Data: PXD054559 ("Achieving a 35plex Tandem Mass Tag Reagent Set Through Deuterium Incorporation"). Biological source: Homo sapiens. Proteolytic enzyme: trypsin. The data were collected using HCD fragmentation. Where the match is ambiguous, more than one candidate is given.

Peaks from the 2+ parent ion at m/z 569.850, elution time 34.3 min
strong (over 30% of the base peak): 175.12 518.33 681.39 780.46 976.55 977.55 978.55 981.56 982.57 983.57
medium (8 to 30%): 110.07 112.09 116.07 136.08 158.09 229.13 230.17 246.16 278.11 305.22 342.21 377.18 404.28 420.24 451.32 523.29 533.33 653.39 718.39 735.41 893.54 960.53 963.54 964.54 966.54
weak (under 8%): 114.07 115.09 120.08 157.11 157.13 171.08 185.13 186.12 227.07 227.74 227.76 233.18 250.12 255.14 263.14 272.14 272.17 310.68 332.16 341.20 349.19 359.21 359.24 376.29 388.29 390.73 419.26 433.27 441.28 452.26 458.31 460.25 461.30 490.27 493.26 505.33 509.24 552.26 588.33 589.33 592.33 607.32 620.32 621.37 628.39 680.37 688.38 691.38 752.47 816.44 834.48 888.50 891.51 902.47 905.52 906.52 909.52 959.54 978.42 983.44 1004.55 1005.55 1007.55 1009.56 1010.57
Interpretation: [TMTpro]-VNYVLAR - 0.99
PTMs: a TMTpro tag on the N-terminus; Chemical formula: C46[13C]7H88N12[15N]2O13; Calculated monoisotopic mass: 1137.6831 Da; Explained intensity: 35%; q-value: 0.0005; Source protein: RNA helicase aquarius (AQR, O60306); Organism: Homo sapiens; Precursor neutral mass: 1137.685 Da
Identified fragments:
- y1, 175.12
- y2, 246.16
- y3, 359.24
- y4, 458.31
- y5, 621.37
- y6, 735.41
- b1, 404.28
- b2, 518.33
- b3, 681.39
- b4, 780.46
- b5, 893.54
- y1-18, 157.11
- y1-17, 158.09
- y2-17, 229.13
- y3-17, 342.21
- y4-17, 441.28
- y6-17, 718.39
- a1, 376.29
- a3, 653.39
- a4, 752.47
- int NYV, 377.18
- int NYVL, 490.27
- imm R-17, 112.09
- imm Y, 136.08
- cleaved tag, 305.22